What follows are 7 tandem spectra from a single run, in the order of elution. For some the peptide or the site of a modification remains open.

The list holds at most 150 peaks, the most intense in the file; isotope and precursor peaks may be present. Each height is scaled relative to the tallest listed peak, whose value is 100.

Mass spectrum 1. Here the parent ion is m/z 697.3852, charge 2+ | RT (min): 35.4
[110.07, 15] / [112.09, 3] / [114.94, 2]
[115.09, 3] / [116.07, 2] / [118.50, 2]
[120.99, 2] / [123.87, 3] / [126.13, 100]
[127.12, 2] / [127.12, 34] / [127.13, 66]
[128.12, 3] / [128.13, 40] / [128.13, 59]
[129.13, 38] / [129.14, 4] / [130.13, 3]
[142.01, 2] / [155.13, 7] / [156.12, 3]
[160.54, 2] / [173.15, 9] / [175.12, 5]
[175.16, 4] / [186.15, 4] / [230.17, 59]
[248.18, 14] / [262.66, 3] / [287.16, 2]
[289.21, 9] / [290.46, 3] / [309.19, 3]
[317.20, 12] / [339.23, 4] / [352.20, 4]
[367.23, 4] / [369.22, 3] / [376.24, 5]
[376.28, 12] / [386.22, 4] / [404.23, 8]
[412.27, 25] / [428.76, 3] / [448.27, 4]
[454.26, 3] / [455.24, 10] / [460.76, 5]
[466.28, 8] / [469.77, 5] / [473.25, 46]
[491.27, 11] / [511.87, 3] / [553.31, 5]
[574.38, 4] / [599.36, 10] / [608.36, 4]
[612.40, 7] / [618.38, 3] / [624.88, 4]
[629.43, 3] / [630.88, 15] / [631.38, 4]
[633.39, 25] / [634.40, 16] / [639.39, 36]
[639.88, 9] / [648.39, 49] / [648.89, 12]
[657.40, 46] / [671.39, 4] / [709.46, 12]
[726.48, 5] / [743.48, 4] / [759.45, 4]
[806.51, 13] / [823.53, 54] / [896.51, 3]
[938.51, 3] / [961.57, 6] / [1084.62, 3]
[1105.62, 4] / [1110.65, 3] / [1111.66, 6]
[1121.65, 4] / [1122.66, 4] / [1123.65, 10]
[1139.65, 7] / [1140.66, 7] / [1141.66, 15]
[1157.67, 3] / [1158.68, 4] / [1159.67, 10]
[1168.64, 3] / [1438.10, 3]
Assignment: [+229.1629]-SSS[+79.9663]PPPRK[+229.1629]
ID confidence: confident, 99%
Runners-up: n/a
Error: +1.9 ppm | From protein: Thyroid hormone receptor-associated protein 3 (THRAP3, Q9Y2W1) | Organism: Homo sapiens
Annotated peaks: 126.13 tag reporter, 127.13 tag reporter, 230.17 intact tag, 128.13 tag reporter, 823.53 y5, 648.39 precursor-H3PO4^2+, 473.25 b3-H3PO4, 128.13 tag reporter, 129.13 tag reporter, 127.12 tag reporter, 412.27 y5^2+, 806.51 y5-NH3, 376.28 y1, 709.46 y4-NH3, 317.20 b1, 289.21 a1, 404.23 b2, 612.40 y3-NH3, 460.76 b7-H3PO4^2+, 376.24 a2, 726.48 y4, 386.22 b2-H2O, 448.27 internal PPPR, 129.14 tag reporter, 112.09 immonium R-NH3, 629.43 y3, 128.12 tag reporter, 130.13 tag reporter, 127.12 tag reporter

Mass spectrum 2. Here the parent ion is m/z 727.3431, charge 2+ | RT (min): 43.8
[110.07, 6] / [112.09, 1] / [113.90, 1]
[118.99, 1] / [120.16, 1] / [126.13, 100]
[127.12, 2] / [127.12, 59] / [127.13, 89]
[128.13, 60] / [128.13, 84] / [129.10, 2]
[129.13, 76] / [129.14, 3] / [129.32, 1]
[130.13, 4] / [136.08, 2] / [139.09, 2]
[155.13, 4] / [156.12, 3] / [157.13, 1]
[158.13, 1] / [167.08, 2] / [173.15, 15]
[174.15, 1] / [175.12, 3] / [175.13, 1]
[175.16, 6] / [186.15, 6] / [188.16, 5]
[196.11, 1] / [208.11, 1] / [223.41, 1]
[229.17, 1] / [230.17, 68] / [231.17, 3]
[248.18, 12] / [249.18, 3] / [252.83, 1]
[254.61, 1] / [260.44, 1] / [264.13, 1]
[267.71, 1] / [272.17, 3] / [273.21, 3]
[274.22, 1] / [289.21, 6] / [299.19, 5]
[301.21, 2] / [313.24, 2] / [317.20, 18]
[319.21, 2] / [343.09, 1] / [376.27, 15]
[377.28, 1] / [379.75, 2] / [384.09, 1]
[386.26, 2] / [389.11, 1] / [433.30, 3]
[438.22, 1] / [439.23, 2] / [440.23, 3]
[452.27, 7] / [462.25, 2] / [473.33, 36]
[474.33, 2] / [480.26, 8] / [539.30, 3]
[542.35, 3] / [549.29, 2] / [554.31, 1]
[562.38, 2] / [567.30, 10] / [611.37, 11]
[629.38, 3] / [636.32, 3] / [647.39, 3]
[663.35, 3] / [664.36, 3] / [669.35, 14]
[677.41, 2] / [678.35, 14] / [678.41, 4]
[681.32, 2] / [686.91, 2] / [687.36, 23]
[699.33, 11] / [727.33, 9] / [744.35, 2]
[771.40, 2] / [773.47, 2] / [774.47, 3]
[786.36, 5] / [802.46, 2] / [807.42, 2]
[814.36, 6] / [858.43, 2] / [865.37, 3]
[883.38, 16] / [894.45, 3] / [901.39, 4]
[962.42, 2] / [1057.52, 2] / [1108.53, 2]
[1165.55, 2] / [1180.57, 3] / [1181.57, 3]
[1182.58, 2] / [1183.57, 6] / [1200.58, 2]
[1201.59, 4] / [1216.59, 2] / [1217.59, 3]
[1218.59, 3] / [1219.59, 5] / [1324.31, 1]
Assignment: [+229.1629]-SYSC[+57.0215]SS[+79.9663]PK[+229.1629]
ID confidence: confident, 98%
Runners-up: n/a
Error: -0.6 ppm | From protein: Rho guanine nucleotide exchange factor 28 (ARHGEF28, Q8N1W1) | Organism: Homo sapiens
Annotated peaks: 126.13 tag reporter, 127.13 tag reporter, 128.13 tag reporter, 129.13 tag reporter, 230.17 intact tag, 128.13 tag reporter, 127.12 tag reporter, 473.33 y2, 317.20 b1, 883.38 b6-H3PO4, 376.27 y1, 678.35 precursor-H3PO4^2+, 567.30 b3, 480.26 b2, 452.27 a2, 289.21 a1, 814.36 b5, 786.36 a5, 130.13 tag reporter, 231.17 intact tag 13C, 629.38 y4-H3PO4, 542.35 y3-H3PO4, 539.30 a3, 129.14 tag reporter, 127.12 tag reporter, 549.29 b3-H2O, 462.25 b2-H2O, 136.08 immonium Y, 474.33 y2 13C, 377.28 y1 13C

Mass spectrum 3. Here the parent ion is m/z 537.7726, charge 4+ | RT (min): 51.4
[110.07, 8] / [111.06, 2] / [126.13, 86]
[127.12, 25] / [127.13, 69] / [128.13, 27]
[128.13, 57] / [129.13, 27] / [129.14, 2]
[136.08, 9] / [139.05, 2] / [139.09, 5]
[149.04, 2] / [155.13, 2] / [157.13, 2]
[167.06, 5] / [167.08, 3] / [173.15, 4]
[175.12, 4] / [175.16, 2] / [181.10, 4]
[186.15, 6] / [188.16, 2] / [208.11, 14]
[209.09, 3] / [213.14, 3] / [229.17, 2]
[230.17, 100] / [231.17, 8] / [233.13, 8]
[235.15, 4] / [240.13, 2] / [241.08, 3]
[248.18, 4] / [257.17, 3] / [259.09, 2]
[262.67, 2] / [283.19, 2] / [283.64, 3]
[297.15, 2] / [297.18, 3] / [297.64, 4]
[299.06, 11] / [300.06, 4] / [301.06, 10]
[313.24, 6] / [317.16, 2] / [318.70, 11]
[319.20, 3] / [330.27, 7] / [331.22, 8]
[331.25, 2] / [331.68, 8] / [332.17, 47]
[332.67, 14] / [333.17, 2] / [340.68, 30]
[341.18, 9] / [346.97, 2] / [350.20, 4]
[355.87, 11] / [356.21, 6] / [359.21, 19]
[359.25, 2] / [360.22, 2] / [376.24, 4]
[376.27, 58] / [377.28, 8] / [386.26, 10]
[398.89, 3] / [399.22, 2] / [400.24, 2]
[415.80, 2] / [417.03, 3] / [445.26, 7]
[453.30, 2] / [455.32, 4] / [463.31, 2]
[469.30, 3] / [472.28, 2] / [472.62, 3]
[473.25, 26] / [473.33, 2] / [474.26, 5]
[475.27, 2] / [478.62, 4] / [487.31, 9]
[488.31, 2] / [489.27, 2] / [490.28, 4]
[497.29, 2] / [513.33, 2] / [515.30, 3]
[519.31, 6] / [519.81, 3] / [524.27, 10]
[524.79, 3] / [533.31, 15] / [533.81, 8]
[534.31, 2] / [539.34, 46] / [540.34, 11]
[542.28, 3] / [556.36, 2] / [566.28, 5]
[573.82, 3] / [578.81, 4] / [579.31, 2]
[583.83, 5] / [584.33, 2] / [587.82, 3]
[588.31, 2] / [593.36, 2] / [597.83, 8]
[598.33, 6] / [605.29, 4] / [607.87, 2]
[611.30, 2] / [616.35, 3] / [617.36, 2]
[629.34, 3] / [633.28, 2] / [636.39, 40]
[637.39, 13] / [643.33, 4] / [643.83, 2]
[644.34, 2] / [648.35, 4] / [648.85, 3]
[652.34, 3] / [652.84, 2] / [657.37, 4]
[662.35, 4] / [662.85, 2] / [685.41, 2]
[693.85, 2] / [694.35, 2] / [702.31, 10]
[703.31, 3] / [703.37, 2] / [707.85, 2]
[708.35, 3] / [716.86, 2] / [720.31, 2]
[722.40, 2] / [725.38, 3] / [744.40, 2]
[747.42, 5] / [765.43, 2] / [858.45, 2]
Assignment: [+229.1629]-ENC[+57.0215]S[+79.9663]PK[+229.1629]EEPYK[+229.1629]
ID confidence: confident, 99%
Runners-up: n/a
Error: +1.6 ppm | From protein: Sodium/myo-inositol cotransporter (SLC5A3, P53794) | Organism: Homo sapiens
Annotated peaks: 230.17 intact tag, 126.13 tag reporter, 127.13 tag reporter, 376.27 y1, 128.13 tag reporter, 636.39 y3, 129.13 tag reporter, 128.13 tag reporter, 473.25 b2, 127.12 tag reporter, 359.21 b1, 637.39 y3 13C, 318.70 y3^2+, 702.31 b4-H3PO4, 136.08 immonium Y, 377.28 y1 13C, 231.17 intact tag 13C, 331.22 a1, 445.26 a2, 747.42 y4-H2O, 474.26 b2 13C, 643.33 b7-H3PO4^2+, 605.29 a3, 578.81 b6-H3PO4^2+, 703.31 b4-H3PO4 13C, 616.35 internal K[+229.1629]EE, 319.20 y3^2+ 13C, 708.35 b8-H3PO4^2+ 13C, 129.14 tag reporter, 360.22 b1 13C, 579.31 b6-H3PO4^2+ 13C, 765.43 y4, 633.28 b3, 643.83 b7-H3PO4^2+ 13C, 707.85 b8-H3PO4^2+, 617.36 internal K[+229.1629]EE 13C, 359.25 y1-NH3

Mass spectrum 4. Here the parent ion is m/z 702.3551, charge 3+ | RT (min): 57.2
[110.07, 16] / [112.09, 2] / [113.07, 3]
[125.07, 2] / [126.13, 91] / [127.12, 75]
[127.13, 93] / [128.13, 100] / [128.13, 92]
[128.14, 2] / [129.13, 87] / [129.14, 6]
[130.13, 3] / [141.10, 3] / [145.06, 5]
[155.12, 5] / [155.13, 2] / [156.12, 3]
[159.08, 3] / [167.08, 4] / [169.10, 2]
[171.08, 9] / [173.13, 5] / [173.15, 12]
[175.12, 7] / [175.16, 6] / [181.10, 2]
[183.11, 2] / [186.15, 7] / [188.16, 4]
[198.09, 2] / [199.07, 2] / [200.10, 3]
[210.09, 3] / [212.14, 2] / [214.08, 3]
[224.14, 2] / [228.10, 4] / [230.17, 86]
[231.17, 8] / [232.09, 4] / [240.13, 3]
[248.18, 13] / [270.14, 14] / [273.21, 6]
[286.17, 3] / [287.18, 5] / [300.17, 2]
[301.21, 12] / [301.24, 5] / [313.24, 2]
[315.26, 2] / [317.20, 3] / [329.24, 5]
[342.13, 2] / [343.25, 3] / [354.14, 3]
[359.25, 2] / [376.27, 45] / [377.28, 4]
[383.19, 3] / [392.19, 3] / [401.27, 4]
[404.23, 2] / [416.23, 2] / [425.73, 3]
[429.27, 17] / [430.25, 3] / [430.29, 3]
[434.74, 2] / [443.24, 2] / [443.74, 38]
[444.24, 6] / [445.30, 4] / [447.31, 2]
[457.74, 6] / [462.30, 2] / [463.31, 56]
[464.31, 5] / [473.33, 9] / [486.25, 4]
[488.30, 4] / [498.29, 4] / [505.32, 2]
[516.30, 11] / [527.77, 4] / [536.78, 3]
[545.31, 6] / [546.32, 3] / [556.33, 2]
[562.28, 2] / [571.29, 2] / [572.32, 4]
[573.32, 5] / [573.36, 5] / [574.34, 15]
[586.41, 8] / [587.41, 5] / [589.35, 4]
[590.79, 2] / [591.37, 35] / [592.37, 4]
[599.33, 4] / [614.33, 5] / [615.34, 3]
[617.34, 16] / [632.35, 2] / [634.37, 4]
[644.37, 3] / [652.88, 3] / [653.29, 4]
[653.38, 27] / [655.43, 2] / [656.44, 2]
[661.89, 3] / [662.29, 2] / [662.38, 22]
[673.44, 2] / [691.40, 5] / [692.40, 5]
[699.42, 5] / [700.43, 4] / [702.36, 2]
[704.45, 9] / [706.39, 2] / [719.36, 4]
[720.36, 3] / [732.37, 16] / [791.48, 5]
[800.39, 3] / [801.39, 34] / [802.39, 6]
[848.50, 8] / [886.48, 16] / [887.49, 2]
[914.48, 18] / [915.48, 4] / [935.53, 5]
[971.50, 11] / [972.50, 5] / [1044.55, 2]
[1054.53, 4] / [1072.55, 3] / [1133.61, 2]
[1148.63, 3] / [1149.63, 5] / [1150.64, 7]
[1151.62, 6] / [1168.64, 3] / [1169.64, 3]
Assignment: [+229.1629]-AQSTDS[+79.9663]LGTSGSLQSK[+229.1629]
ID confidence: confident, 99%
Runners-up: n/a
Error: -1.0 ppm | From protein: Rab GTPase-binding effector protein 1 (RABEP1, Q15276) | Organism: Homo sapiens
Annotated peaks: 128.13 tag reporter, 127.13 tag reporter, 128.13 tag reporter, 126.13 tag reporter, 129.13 tag reporter, 230.17 intact tag, 127.12 tag reporter, 463.31 y2, 376.27 y1, 591.37 y3, 801.39 b6-H3PO4, 914.48 b7-H3PO4, 429.27 b2, 617.34 b4, 732.37 b5, 574.34 y3-NH3, 301.21 b1, 516.30 b3, 971.50 b8-H3PO4, 704.45 y4, 848.50 y6, 231.17 intact tag 13C, 273.21 a1, 129.14 tag reporter, 802.39 b6-H3PO4 13C, 791.48 y5, 287.18 y3-H2O^2+, 464.31 y2 13C, 972.50 b8-H3PO4 13C, 145.06 internal SG, 573.36 y3-H2O, 935.53 y7, 589.35 a4, 498.29 b3-H2O, 599.33 b4-H2O, 377.28 y1 13C, 401.27 a2, 915.48 b7-H3PO4 13C, 445.30 y2-H2O, 232.09 internal SGS, 592.37 y3 13C, 488.30 a3, 130.13 tag reporter, 159.08 internal GT, 1072.55 b9-H3PO4, 214.08 internal SGS-H2O, 128.14 tag reporter, 359.25 y1-NH3

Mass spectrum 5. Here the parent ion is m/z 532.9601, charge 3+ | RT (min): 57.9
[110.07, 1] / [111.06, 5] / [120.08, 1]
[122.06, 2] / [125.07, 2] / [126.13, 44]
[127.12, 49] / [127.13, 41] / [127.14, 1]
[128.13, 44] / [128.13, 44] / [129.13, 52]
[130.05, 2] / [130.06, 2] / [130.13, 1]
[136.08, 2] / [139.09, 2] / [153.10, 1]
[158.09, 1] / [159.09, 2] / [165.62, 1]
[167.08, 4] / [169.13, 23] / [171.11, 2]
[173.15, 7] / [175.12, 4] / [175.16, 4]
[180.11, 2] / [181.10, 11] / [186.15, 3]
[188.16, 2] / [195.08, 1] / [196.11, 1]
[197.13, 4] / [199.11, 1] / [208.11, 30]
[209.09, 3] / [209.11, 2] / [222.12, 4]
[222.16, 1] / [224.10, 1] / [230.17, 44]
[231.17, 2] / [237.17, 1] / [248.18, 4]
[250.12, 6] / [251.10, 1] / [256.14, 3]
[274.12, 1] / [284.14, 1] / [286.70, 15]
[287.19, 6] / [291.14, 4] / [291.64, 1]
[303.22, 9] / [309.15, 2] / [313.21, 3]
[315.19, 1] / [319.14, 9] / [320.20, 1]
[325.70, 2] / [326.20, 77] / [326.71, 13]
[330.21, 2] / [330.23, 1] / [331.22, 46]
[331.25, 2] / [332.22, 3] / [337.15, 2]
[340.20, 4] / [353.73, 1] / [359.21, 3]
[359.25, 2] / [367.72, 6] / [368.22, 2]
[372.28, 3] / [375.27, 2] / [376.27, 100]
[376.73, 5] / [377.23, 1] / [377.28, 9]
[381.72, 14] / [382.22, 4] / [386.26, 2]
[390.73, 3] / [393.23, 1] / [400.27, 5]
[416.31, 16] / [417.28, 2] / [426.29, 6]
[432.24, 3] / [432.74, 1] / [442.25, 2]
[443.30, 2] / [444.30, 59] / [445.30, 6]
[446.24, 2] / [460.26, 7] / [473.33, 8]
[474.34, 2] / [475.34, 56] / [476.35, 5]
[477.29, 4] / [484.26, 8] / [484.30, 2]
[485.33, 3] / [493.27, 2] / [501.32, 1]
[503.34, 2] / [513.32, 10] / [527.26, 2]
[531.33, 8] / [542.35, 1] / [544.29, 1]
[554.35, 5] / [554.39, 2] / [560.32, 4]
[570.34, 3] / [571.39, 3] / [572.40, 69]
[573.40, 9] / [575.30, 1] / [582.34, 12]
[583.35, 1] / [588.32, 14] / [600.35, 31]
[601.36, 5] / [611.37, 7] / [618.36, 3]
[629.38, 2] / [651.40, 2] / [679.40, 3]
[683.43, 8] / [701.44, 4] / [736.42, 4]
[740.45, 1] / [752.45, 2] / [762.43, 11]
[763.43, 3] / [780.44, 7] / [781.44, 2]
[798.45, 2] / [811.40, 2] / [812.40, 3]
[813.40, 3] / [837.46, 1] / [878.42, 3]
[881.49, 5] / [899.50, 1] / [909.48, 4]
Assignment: [+229.1629]-TLSS[+79.9663]PTEPVK[+229.1629]
ID confidence: leaning, 80%
Runners-up: [+229.1629]-TLSSPT[+79.9663]EPVK[+229.1629] - doubtful, 20%
The fragments leave the site open.
From protein: Proteasome subunit beta type-10 (PSMB10, P40306) | Organism: Homo sapiens
Annotated peaks (top candidate): 376.27 y1, 572.40 y3, 444.30 b2, 475.34 y2, 129.13 tag reporter, 127.12 tag reporter, 331.22 b1, 128.13 tag reporter, 126.13 tag reporter, 230.17 intact tag, 128.13 tag reporter, 127.13 tag reporter, 600.35 b4-H3PO4, 169.13 internal PV-CO, 416.31 a2, 286.70 y3^2+, 181.10 internal PT-H2O, 513.32 b3-H2O, 303.22 a1, 573.40 y3 13C, 377.28 y1 13C, 531.33 b3, 683.43 y4-H2O, 426.29 b2-H2O, 445.30 b2 13C, 601.36 b4-H3PO4 13C, 476.35 y2 13C, 197.13 internal PV, 701.44 y4, 878.42 b6-H2O, 332.22 b1 13C, 798.45 b6-H3PO4, 231.17 intact tag 13C, 359.25 y1-NH3, 503.34 a3, 554.39 y3-H2O, 171.11 internal PT-CO, 127.14 tag reporter, 130.13 tag reporter, 199.11 internal PT, 393.23 y5-NH3^2+

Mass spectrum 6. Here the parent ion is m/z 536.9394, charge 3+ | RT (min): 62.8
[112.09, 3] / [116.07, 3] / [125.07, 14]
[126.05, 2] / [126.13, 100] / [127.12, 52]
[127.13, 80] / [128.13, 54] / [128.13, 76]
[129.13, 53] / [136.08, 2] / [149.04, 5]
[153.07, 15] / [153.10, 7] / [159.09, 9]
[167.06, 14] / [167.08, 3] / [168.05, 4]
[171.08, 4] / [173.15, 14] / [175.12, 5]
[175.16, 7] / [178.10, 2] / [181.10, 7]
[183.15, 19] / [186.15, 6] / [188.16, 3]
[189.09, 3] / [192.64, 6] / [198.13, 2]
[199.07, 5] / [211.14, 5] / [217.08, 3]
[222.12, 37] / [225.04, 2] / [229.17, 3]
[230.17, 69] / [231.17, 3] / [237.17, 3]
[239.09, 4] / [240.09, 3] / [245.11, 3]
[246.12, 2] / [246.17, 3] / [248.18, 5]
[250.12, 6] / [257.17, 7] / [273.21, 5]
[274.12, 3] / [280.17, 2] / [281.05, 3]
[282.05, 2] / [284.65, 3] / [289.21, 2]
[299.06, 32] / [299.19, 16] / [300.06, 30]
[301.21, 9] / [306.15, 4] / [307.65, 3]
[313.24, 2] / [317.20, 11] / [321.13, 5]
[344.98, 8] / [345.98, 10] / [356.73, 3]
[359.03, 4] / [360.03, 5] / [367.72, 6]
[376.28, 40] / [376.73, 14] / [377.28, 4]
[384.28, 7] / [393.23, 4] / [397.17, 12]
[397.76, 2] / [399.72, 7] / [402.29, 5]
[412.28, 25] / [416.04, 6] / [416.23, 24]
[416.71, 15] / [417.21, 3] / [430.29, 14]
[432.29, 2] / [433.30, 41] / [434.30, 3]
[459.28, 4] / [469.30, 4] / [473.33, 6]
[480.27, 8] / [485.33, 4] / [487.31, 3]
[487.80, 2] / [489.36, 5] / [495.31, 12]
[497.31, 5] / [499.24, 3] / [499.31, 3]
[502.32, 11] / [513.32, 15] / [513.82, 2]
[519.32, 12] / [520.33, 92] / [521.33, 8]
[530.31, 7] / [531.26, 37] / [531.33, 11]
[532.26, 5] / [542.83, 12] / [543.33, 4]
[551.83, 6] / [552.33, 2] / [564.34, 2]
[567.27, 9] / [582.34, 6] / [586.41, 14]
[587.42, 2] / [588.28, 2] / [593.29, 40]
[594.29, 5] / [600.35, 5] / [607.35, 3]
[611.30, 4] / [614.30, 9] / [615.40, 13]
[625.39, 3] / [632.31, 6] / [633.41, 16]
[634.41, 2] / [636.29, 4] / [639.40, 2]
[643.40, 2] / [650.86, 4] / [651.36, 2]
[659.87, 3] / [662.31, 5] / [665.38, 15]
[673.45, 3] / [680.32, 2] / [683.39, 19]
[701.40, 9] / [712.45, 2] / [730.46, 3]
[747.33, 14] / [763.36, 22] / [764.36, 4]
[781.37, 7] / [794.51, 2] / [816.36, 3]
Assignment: [+229.1629]-S[+79.9663]ITST[+79.9663]PLSGK[+229.1629]
ID confidence: tentative, 60%
Runners-up: [+229.1629]-SIT[+79.9663]ST[+79.9663]PLSGK[+229.1629] - doubtful, 25%; [+229.1629]-SITS[+79.9663]T[+79.9663]PLSGK[+229.1629] - doubtful, 10%
The fragments leave the site open.
From protein: Ankycorbin (RAI14, Q9P0K7) | Organism: Homo sapiens
Annotated peaks (top candidate): 126.13 tag reporter, 520.33 y3, 127.13 tag reporter, 128.13 tag reporter, 230.17 intact tag, 128.13 tag reporter, 129.13 tag reporter, 127.12 tag reporter, 433.30 y2, 376.28 y1, 593.29 b3-H2O, 531.26 precursor-NH3^3+, 412.28 b2-H3PO4, 633.41 y4, 513.32 b3-H3PO4, 615.40 y4-H2O, 397.17 b1, 502.32 y3-H2O, 521.33 y3 13C, 781.37 b5-H3PO4, 600.35 b4-H3PO4, 594.29 b3-H2O 13C, 377.28 y1 13C, 611.30 b3, 356.73 y5-H2O^2+, 231.17 intact tag 13C, 730.46 y5, 434.30 y2 13C, 680.32 b4-H2O, 712.45 y5-H2O, 634.41 y4 13C

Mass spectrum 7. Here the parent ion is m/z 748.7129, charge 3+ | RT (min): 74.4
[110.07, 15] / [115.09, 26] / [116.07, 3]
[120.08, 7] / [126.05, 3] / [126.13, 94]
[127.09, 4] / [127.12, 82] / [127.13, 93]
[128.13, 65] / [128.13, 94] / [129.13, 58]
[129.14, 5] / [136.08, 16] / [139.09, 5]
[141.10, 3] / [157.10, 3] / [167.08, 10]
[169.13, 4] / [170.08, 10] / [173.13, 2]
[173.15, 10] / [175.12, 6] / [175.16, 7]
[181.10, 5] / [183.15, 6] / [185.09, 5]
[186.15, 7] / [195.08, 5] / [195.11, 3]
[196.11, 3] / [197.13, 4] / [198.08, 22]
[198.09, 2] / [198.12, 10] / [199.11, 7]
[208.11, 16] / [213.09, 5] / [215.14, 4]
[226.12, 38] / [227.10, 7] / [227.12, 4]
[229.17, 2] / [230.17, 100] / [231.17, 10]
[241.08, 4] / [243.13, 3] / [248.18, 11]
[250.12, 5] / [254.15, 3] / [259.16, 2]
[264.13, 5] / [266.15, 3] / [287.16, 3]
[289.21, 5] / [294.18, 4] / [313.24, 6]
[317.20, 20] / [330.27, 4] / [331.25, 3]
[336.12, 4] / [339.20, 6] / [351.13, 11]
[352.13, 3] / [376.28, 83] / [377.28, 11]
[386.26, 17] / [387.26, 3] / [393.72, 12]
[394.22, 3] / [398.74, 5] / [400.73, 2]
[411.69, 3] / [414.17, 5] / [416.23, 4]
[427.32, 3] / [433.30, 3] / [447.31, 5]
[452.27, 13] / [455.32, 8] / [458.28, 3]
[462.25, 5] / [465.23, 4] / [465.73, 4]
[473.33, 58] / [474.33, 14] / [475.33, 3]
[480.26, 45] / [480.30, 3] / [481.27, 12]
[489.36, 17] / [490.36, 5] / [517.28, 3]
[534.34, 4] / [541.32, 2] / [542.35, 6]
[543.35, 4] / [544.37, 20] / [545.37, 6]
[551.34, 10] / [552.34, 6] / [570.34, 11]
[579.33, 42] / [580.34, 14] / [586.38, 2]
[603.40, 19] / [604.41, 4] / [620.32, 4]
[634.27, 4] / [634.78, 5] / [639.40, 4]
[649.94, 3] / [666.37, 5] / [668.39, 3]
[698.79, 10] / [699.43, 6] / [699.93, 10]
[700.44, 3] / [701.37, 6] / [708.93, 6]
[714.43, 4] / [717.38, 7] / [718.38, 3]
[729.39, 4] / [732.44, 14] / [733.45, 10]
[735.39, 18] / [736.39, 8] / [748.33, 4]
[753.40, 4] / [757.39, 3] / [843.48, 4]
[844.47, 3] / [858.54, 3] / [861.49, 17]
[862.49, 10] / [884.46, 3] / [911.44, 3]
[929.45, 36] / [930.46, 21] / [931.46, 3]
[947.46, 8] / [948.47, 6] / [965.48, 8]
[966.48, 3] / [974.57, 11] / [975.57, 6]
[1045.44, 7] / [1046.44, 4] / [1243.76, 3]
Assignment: [+229.1629]-SYVSS[+79.9663]PDPQLEENLK[+229.1629]
ID confidence: confident, 98%
Runners-up: n/a
Error: +1.8 ppm | From protein: Probable ribonuclease ZC3H12C (ZC3H12C, Q9C0D7) | Organism: Homo sapiens
Annotated peaks: 230.17 intact tag, 128.13 tag reporter, 126.13 tag reporter, 127.13 tag reporter, 376.28 y1, 127.12 tag reporter, 128.13 tag reporter, 129.13 tag reporter, 480.26 b2, 579.33 b3, 317.20 b1, 603.40 y3, 735.39 b5-H3PO4, 489.36 y2, 861.49 y5, 136.08 immonium Y, 580.34 b3 13C, 732.44 y4, 452.27 a2, 481.27 b2 13C, 377.28 y1 13C, 974.57 y6, 551.34 a3, 733.45 y4 13C, 231.17 intact tag 13C, 862.49 y5 13C, 947.46 b7-H3PO4, 736.39 b5-H3PO4 13C, 1045.44 b7, 339.20 internal PQL, 948.47 b7-H3PO4 13C, 975.57 y6 13C, 552.34 a3 13C, 490.36 y2 13C, 666.37 b4, 462.25 b2-H2O, 289.21 a1, 129.14 tag reporter, 604.41 y3 13C, 1046.44 b7 13C, 714.43 y4-H2O, 843.48 y5-H2O, 844.47 y5-H2O 13C, 586.38 y3-NH3

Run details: Sample species: Homo sapiens. Recorded for this sample: strain: HuCCT1; material: biliary tract cancer cells; extract: IMAC phosphopeptide enrichment. Digestion: trypsin. Instrument of acquisition: Q Exactive.